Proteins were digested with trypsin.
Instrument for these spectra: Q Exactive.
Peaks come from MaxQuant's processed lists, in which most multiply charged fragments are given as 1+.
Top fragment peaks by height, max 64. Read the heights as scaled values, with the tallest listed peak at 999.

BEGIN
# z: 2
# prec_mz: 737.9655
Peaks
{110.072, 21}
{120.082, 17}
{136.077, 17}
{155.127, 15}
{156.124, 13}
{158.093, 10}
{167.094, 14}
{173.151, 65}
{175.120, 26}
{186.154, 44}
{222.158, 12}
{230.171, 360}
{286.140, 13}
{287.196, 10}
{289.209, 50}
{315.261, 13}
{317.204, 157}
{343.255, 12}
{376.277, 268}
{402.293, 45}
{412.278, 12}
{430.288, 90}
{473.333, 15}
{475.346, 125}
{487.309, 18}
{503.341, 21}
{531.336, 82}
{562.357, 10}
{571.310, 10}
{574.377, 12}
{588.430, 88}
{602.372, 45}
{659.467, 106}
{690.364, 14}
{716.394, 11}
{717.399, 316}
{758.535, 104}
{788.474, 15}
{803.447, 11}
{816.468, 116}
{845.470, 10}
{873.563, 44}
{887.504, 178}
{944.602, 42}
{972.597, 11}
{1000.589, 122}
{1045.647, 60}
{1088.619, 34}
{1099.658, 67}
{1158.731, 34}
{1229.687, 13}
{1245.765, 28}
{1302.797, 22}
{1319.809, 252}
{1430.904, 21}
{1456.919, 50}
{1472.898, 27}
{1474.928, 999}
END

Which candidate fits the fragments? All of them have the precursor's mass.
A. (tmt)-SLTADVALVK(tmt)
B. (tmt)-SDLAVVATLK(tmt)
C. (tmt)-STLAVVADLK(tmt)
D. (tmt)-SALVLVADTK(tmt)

(tmt)-SLTADVALVK(tmt), listed as A. Matching b and y ions: 18 for A, 5 for B, 8 for C and 4 for D.

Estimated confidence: firm
Identified fragments:
m/z 230.171: tag ion
m/z 286.140: int. ADV
m/z 289.209: a1+
m/z 317.204: b1+
m/z 376.277: y1+
m/z 402.293: a2+
m/z 412.278: b2-H2O+
m/z 430.288: b2+
m/z 475.346: y2+
m/z 503.341: a3+
m/z 531.336: b3+
m/z 574.377: a4+
m/z 588.430: y3+
m/z 602.372: b4+
m/z 659.467: y4+
m/z 717.399: b5+
m/z 758.535: y5+
m/z 788.474: a6+
m/z 816.468: b6+
m/z 873.563: y6+
m/z 887.504: b7+
m/z 944.602: y7+
m/z 972.597: a8+
m/z 1000.589: b8+
m/z 1045.647: y8+
m/z 1099.658: b9+
m/z 1158.731: y9+
m/z 1474.928: prec+